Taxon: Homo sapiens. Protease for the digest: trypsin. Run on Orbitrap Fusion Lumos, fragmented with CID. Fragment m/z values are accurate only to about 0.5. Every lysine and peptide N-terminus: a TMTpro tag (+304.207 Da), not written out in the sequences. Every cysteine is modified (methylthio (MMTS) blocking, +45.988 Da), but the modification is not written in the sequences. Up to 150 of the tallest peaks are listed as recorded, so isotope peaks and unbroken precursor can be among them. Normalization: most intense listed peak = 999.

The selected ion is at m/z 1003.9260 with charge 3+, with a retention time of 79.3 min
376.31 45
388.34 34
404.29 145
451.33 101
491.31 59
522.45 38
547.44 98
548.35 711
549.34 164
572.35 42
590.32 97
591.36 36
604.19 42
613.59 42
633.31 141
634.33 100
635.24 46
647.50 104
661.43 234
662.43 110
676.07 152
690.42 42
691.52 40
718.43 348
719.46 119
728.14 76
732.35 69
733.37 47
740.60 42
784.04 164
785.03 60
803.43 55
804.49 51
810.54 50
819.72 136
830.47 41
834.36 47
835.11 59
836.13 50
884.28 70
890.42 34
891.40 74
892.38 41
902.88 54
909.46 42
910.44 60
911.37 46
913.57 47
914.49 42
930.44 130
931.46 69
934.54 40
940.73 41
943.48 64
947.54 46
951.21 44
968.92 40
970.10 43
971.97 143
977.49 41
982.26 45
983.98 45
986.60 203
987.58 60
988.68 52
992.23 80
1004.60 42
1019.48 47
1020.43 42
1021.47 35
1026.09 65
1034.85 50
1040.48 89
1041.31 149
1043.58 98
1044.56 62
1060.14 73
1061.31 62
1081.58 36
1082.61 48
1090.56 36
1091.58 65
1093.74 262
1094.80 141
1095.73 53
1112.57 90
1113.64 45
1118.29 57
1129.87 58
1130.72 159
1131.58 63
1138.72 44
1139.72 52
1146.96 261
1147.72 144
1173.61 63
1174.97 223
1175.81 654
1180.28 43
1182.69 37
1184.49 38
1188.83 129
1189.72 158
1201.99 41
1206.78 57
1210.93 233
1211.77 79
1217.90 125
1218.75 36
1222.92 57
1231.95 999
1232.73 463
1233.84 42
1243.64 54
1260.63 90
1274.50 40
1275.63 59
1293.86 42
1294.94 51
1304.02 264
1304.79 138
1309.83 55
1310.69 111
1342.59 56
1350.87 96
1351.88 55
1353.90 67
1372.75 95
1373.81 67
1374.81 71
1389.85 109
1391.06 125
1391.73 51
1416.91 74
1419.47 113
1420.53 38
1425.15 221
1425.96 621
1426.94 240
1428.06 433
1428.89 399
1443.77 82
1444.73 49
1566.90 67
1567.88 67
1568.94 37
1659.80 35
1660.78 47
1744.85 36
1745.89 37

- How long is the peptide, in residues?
  Residue count: 21.

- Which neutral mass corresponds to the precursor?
  3008.756 Da; that is (m/z − 1.00728) times 3.

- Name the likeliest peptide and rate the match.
  VSVGAPDLSLEASEGSIKLPK (high, 99%)

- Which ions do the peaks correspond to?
  376.31 a1, 404.29 b1, 451.33 y1, 491.31 b2, 547.44 y4++, 548.35 y2, 549.34 y2 isotope, 572.35 b3-H2O, 590.32 b3, 591.36 b3 isotope, 647.50 y6++ or b4, 661.43 y3, 662.43 y3 isotope, 676.07 y7++, 718.43 b5, 719.46 b5 isotope, 784.04 y9++, 819.72 y10++, 830.47 b14++, 930.44 b7, 931.46 b7 isotope, 1040.48 y14++, 1043.58 b8, 1044.56 b8 isotope, 1093.74 y4, 1094.80 y4 isotope, 1112.57 b9-H2O, 1113.64 b9-H2O isotope, 1130.72 b9, 1131.58 b9 isotope, 1146.96 y16++, 1174.97 b18++, 1188.83 y5-H2O, 1189.72 y5-NH3, 1206.78 y5, 1210.93 y18++, 1231.95 b19++, 1243.64 b10, 1260.63 y19++, 1293.86 y6, 1304.02 y20++, 1350.87 y7, 1351.88 y7 isotope, 1372.75 b11, 1373.81 b11 isotope, 1443.77 b12, 1444.73 b12 isotope, 1566.90 y9, 1567.88 y9 isotope, 1659.80 b14

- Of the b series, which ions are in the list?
  b1, b2, b3, b5, b7, b8, b9, b10, b11, b12, b14, b18 and b19.

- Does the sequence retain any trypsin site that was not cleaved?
  n = 1; after K18.

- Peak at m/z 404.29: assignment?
  m/z 404.29 is b1: the first residue (V), charge 1+.